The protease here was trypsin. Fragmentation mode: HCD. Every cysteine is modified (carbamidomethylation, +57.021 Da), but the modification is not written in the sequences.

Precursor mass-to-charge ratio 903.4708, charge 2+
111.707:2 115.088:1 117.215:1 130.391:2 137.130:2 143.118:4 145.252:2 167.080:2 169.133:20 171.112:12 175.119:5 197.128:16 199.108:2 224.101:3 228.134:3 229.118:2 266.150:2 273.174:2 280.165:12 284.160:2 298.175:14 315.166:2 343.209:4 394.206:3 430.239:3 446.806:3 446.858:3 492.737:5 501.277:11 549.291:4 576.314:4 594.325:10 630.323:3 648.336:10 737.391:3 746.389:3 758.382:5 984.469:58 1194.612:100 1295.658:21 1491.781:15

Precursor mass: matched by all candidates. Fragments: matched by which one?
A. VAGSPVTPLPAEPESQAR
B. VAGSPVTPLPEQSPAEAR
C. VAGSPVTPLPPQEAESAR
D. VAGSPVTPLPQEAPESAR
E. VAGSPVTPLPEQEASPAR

VAGSPVTPLPEQEASPAR, listed as E. Count the b and y ions that match: 12 for A, 14 for B, 12 for C, 13 for D and 17 for E.

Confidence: 99%
Fragment assignments: [(175.119, "y1 +R"), (343.209, "y3 +PA"), (430.239, "y4 +S"), (501.277, "y5 +A"), (630.323, "y6 +E"), (758.382, "y7 +Q"), (984.469, "y9 +PE"), (492.737, "y9²⁺"), (549.291, "y10²⁺ +L"), (1194.612, "y11 +P"), (1295.658, "y12 +T"), (648.336, "y12²⁺"), (1491.781, "y14 +PV"), (746.389, "y14²⁺"), (171.112, "b2 +VA"), (228.134, "b3 +G"), (315.166, "b4 +S"), (737.391, "y14-H2O²⁺"), (394.206, "b5-H2O"), (594.325, "b7-H2O"), (143.118, "a2"), (169.133, "internal PV-CO"), (197.128, "internal PV"), (199.108, "internal TP"), (266.150, "internal SPV-H2O"), (280.165, "internal PVT-H2O"), (284.160, "internal SPV"), (298.175, "internal PVT")]